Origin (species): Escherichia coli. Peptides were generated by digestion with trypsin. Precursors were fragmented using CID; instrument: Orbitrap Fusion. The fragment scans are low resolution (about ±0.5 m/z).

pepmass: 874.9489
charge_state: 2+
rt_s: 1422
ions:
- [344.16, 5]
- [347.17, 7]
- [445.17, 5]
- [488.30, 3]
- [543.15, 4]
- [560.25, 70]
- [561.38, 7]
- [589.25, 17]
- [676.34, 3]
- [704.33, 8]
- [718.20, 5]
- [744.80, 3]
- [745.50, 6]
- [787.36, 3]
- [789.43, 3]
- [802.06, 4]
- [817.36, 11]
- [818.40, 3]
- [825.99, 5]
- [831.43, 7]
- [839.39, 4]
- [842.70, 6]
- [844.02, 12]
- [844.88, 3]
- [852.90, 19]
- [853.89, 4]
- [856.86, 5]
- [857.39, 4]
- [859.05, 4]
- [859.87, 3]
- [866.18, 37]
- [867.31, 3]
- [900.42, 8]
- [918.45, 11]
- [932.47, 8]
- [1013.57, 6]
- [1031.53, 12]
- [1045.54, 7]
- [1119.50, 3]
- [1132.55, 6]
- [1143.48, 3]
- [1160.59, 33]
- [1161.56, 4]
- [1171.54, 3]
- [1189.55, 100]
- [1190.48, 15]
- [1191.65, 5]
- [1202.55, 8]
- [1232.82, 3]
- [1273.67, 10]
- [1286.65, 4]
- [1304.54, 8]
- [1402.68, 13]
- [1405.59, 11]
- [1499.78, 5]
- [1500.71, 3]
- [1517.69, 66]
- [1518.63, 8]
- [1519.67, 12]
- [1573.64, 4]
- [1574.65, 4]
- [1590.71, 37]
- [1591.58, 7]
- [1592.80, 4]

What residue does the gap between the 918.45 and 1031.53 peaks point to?
The peaks are 113.08 apart, matching leucine or isoleucine (L/I) with residue mass 113.08.

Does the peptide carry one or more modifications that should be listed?
Yes - a TMT 6/10/11-plex tag on the N-terminus.

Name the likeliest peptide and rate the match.
1. (+229.16)-NTDGSLTLELEDGR (confident, 99%)

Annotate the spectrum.
b1: 344.16
y3: 347.17
b2: 445.17
b3-17: 543.15
b3: 560.25
b3 isotope: 561.38
y5: 589.25
a5: 676.34
b5: 704.33
y6: 718.20
a6: 789.43
b6: 817.36
b6 isotope: 818.40
y7: 831.43
prec-18^2+: 866.18
b7-18: 900.42
b7: 918.45
y8: 932.47
b8-18: 1013.57
b8: 1031.53
y9: 1045.54
b9-17: 1143.48
b9: 1160.59
b9 isotope: 1161.56
y11-18: 1171.54
y11: 1189.55
y11 isotope: 1190.48
b10: 1273.67
y12-18: 1286.65
y12: 1304.54
b11: 1402.68
y13: 1405.59
b12-18: 1499.78
b12: 1517.69
b12 isotope: 1518.63

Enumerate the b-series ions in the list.
b1, b2, b3, b5, b6, b7, b8, b9, b10, b11 and b12.